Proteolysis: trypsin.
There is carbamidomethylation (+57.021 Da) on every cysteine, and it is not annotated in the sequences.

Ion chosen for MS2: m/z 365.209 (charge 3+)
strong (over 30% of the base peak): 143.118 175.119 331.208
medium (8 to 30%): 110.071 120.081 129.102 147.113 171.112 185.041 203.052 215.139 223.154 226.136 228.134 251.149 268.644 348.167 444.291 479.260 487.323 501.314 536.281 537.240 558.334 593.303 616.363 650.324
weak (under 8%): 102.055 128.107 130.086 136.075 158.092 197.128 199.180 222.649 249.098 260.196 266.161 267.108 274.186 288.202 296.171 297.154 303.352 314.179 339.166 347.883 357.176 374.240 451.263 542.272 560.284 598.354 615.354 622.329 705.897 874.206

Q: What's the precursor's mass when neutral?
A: From (m/z − 1.00728) × 3 we get 1092.605 Da.

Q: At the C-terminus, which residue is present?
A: R, that is, arginine.

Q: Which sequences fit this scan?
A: HIDLGGGLGVR
Chance of being right: 0.99

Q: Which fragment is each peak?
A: 110.071 imm. H, 143.118 int(LG-28), 158.092 y1-17, 171.112 int(LG), 175.119 y1, 222.649 y4^2, 223.154 a2, 228.134 int(LGG), 251.149 b2, 268.644 b5^2, 274.186 y2, 297.154 b6^2, 314.179 y3-17, 331.208 y3, 348.167 b3-18, 444.291 y4, 451.263 a4, 479.260 b4, 501.314 y5, 536.281 b5, 558.334 y6, 593.303 b6, 615.354 y7, 622.329 a7, 650.324 b7

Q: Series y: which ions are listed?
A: y1, y2, y3, y4, y5, y6 and y7.

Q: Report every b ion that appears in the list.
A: b2, b4, b5, b6 and b7.

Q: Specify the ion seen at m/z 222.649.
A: m/z 222.649 is identified as y4^2, representing the last 4 residues (LGVR), charge 2+.